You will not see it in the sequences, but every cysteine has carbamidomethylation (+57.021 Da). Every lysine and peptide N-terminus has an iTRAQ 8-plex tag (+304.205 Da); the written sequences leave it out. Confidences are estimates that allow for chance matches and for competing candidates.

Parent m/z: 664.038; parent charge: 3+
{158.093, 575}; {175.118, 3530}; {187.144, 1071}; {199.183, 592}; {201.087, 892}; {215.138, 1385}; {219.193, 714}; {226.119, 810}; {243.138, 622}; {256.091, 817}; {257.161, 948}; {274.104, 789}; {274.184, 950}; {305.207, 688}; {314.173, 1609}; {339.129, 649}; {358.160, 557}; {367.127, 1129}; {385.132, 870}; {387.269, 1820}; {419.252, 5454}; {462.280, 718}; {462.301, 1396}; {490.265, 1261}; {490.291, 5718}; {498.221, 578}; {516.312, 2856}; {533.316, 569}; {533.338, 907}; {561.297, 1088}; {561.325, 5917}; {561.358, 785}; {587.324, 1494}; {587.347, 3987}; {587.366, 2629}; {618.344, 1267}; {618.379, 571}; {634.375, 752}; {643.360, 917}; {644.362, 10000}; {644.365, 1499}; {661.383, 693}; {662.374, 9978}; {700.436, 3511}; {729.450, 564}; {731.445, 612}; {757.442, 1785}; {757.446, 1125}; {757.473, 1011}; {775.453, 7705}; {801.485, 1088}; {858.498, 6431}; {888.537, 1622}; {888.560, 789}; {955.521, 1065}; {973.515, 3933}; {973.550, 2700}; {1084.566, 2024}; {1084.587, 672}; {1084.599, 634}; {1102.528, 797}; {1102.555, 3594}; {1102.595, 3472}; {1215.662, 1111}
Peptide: NAATLIEDGTLAELVR
Posterior probability: 99%
Next best: nothing close
Modifications: only the fixed ones; Chemical formula: C79[13C]7H148N23[15N]O29; Intensity explained: 65%; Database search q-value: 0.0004; Residues whose order the peaks leave open: none
Assigned peaks: 175.12 is y1, 274.18 is y2, 387.27 is y3, 516.31 is y4, 587.35 is y5, 700.44 is y6, 801.49 is y7, 858.50 is y8, 973.52 is y9, 1102.56 is y10, 1215.66 is y11, 419.25 is b1, 490.29 is b2, 561.33 is b3, 662.37 is b4, 775.45 is b5, 888.54 is b6, 158.09 is y1-NH3, 257.16 is y2-NH3, 955.52 is y9-H2O, 1084.57 is y10-H2O, 644.37 is b4-H2O, 757.45 is b5-H2O, 462.30 is a2, 533.34 is a3, 634.38 is a4, 187.14 is TL-CO internal, 201.09 is AE internal, 215.14 is TL internal, 358.16 is IED internal

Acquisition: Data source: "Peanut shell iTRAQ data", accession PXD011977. Species: Arachis hypogaea. Experimental condition: run type: fraction series; material: shell; extract: high-pH reversed-phase peptide fraction; itraq channels: mixed treatment conditions. Digest: trypsin. Analysis was carried out on TripleTOF 5600.